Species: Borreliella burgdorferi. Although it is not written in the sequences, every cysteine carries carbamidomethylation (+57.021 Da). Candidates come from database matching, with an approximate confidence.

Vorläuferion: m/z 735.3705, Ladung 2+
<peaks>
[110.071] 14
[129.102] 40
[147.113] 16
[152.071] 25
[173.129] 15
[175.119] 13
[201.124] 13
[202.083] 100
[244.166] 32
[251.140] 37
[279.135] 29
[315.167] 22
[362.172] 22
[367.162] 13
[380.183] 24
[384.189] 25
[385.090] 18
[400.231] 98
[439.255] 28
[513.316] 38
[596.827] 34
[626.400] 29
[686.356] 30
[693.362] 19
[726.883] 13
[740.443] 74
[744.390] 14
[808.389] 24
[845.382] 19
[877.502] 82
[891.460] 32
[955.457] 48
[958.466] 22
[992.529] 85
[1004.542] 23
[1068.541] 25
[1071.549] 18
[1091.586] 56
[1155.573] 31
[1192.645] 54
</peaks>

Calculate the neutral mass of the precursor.
1468.726 Da = 2 × (m/z − 1.00728).

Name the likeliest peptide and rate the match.
SNLSLFDAEM(ox)AKK
Assignment confidence: secure, 99%

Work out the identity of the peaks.
147.113 (y1) | 693.362 (y6) | 808.389 (y7) | 955.457 (y8) | 1068.541 (y9) | 1155.573 (y10) | 202.083 (b2) | 315.167 (b3) | 129.102 (y1-H2O) | 744.390 (y7-CH4SO) | 891.460 (y8-CH4SO) | 1004.542 (y9-CH4SO) | 1091.586 (y10-CH4SO) | 384.189 (b4-H2O)

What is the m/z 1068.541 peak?
The identity of the m/z 1068.541 peak is y9: the last 9 residues (LFDAEMAKK), charge 1+.